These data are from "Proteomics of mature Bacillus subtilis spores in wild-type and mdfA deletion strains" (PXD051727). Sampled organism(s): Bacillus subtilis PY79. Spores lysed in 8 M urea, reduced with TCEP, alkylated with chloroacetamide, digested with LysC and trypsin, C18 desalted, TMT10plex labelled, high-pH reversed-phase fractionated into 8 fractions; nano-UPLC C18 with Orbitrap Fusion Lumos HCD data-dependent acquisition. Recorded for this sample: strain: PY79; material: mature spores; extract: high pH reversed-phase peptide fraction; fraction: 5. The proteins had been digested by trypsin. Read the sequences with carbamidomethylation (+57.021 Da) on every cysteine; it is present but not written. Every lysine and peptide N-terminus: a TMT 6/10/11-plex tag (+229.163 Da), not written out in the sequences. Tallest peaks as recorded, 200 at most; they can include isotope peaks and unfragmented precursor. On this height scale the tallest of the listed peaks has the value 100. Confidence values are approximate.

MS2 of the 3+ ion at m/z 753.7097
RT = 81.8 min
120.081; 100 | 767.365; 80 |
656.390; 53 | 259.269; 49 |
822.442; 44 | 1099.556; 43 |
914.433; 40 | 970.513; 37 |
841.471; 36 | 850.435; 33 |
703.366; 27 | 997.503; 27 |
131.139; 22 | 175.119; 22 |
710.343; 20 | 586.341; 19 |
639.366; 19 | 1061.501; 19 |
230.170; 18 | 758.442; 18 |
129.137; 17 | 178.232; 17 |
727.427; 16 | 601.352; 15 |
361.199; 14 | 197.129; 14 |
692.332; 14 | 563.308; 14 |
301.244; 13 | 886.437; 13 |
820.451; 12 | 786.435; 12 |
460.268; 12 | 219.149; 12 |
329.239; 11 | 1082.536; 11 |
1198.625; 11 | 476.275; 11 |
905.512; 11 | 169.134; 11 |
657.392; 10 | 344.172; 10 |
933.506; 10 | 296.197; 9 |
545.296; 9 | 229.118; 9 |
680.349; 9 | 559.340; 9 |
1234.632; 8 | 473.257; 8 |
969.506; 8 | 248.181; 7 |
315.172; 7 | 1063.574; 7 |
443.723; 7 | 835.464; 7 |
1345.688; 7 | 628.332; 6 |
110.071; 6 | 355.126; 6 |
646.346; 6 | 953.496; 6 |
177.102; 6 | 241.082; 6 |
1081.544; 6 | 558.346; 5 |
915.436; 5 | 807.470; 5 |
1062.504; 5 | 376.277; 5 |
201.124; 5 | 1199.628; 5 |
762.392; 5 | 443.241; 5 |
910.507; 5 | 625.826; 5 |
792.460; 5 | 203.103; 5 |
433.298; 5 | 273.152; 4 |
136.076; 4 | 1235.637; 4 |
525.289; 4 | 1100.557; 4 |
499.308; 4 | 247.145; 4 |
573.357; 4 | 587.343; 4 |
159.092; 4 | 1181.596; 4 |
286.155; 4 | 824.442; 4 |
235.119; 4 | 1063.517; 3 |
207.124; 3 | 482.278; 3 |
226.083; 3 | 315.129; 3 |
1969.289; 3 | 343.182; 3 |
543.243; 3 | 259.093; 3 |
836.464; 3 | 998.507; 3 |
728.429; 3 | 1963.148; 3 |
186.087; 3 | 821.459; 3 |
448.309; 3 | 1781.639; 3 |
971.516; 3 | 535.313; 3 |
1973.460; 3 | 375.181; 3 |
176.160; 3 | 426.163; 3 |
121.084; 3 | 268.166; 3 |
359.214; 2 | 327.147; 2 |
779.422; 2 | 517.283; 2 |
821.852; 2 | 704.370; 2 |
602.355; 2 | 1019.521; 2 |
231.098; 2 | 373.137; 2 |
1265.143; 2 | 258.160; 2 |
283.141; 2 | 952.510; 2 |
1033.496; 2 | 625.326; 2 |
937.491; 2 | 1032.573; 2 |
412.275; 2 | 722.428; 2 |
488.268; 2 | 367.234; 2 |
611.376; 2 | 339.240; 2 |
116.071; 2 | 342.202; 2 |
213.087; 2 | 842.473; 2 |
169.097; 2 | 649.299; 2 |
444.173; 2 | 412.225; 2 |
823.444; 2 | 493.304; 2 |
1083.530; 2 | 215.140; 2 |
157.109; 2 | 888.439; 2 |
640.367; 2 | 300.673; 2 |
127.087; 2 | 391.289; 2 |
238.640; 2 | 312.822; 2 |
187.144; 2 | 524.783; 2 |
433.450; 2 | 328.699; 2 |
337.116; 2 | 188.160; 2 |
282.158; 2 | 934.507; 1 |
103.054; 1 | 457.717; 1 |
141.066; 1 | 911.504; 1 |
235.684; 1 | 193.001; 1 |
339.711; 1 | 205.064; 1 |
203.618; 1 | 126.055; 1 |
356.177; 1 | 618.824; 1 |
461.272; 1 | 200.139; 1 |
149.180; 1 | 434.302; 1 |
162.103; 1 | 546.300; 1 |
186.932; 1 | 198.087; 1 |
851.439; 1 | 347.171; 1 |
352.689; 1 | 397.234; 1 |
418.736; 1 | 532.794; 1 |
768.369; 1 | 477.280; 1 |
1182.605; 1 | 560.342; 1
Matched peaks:
120.081	imm(F)
121.084	imm(F) M+1
129.137	reporter ion
131.139	reporter ion
157.109	y1-H2O
159.092	imm(W)
169.097	int(AP)
169.134	int(PV-CO)
175.119	y1
186.087	int(NA)
197.129	int(PV)
201.124	int(VE-CO)
205.064	int(M(+15.99)G)
219.149	int(FV-CO)
229.118	int(VE)
230.170	cleaved tag
231.098	int(EE-CO)
241.082	int(EE-H2O)
247.145	int(FV)
258.160	int(VW-CO)
259.093	int(EE)
268.166	int(APV)
283.141	int(NAP)
286.155	int(VW)
296.197	int(PVV)
301.244	a1
315.129	int(ENA)
328.699	y5++
329.239	b1
344.172	y2-NH3
355.126	int(EEN-H2O)
361.199	y2
367.234	int(APVV)
373.137	int(EEN)
412.275	b2-CH4SO
443.241	y3-NH3
444.173	int(EENA)
460.268	y3
461.272	y3 M+1
476.275	b2
477.280	b2 M+1
482.278	int(PVVW)
499.308	b3-CH4SO
535.313	a3
545.296	b3-H2O
546.300	b3-H2O M+1
559.340	y4
560.342	y4 M+1
563.308	b3
639.366	y5-NH3
640.367	y5-NH3 M+1
646.346	b4-CH4SO
656.390	y5
657.392	y5 M+1
692.332	b4-H2O
703.366	b5-CH4SO
704.370	b5-CH4SO M+1
710.343	b4
727.427	y6
728.429	y6 M+1
767.365	b5
768.369	b5 M+1
824.442	y7-NH3
841.471	y7
842.473	y7 M+1
850.435	b6-CH4SO
851.439	b6-CH4SO M+1
886.437	a6
914.433	b6
915.436	b6 M+1
952.510	y8-H2O
970.513	y8
971.516	y8 M+1
997.503	b7-CH4SO
998.507	b7-CH4SO M+1
1061.501	b7
1062.504	b7 M+1
1063.517	b7 M+2
1081.544	y9-H2O
1082.536	y9-NH3
1083.530	y9-NH3 M+1
1099.556	y9
1100.557	y9 M+1
1181.596	y10-NH3
1182.605	y10-NH3 M+1
1198.625	y10
1199.628	y10 M+1
1345.688	y11
Top candidate: VM(+15.99)SM(+15.99)GFFVEENAPVVWR [0.99]
PTMs: oxidation on M2 and oxidation on M4
Formula: C100[13C]4H156N23[15N]O28S2
Monoisotopic mass: 2258.1067 Da
Precursor error: +0.3 ppm
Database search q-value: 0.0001
Protein: Iron-sulfur cluster carrier protein (salA, P50863)
Position in protein: 177-193
Taxon: Bacillus subtilis
Observed mass: 2258.107 Da
Order not fixed by the main ion series: none